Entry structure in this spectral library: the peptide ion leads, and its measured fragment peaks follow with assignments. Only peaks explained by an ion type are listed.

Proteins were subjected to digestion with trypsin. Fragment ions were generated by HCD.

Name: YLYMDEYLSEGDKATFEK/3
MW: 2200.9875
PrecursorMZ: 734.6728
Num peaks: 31
245.077 8 int DE
247.075 4 int MD
249.160 100 a2
258.146 5 y2-H2O
267.117 17 int YM-CO
276.157 5 y2
277.119 6 int FE
277.155 34 b2
295.111 7 int YM
376.119 7 int MDE
408.141 13 int DEY
410.138 11 int YMD
423.227 5 y3
524.270 4 y4
539.180 11 int YMDE
556.268 6 y10^2+
612.807 6 y11^2+
694.347 8 y12^2+
723.413 7 y6
749.860 4 y13-H2O^2+
816.371 18 y14^2+
881.900 12 y15^2+
895.453 18 y8
963.429 17 y16^2+
963.929 22 b16^2+
1024.492 10 y9
1111.531 40 y10
1206.580 5 y11-H2O
1224.612 21 y11
1387.666 11 y12
1631.734 9 y14
Probability correct: 99%

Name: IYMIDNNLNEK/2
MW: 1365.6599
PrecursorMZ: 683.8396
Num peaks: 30
147.113 10 y1
200.139 7 int NL-CO
217.138 18 int MI-CO
228.135 4 int NL
229.094 4 int NN
230.078 4 int DN
244.094 2 int NE
245.134 3 int MI
249.160 100 a2
258.145 5 y2-H2O
267.116 12 int YM-CO
276.155 6 y2
277.155 71 b2
295.113 8 int YM
344.122 4 int DNN
373.173 6 y3-NH3
390.197 16 y3
408.195 8 b3
457.204 6 int IDNN
503.283 11 y4
617.324 7 y5
618.301 4 b5-H2O
731.370 18 y6
829.376 6 y7-NH3
846.397 45 y7
942.446 5 y8-NH3
959.481 45 y8
1090.522 56 y9
1236.559 2 y10-NH3
1253.587 14 y10
Probability correct: 99%

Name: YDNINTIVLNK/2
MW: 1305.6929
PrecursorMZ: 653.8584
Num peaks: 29
136.076 100 imm Y
147.113 26 y1
185.165 4 int IV-CO
187.145 11 int TI-CO
197.129 6 int TI-H2O
200.139 16 int NI-CO
213.160 4 int IV
215.140 8 int TI
216.099 6 int NT
228.135 8 int NI
230.077 6 int DN
244.130 10 y2-NH3
251.103 12 a2
261.157 29 y2
279.098 26 b2
311.172 8 int INT-H2O
329.183 8 int INT
343.163 5 int DNI
374.241 25 y3
393.139 29 b3
428.250 8 int NTIV
473.311 17 y4
506.226 4 b4
687.444 9 y6
784.461 7 y7-NH3
801.489 28 y7
914.562 7 y8
1028.611 7 y9
1143.635 7 y10
Probability correct: 99%

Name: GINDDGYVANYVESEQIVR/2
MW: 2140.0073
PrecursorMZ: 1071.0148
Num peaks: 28
171.112 5 b2
175.119 13 y1
230.078 10 int ND
274.188 7 y2
285.159 5 b3
345.107 8 int NDD
400.189 4 b4
402.126 6 int NDDG
644.378 4 y5
707.304 5 a7
717.290 8 b7-H2O
718.275 6 b7-NH3
731.403 19 y6
735.299 6 b7
843.423 6 y7-NH3
860.447 29 y7
871.426 16 y15^2+
959.519 32 y8
1122.578 29 y9
1219.601 6 y10-NH3
1236.624 47 y10
1290.633 5 y11-NH3
1307.660 100 y11
1406.728 67 y12
1569.797 11 y13
1626.820 21 y14
1741.831 8 y15
1856.860 5 y16
Probability correct: 99%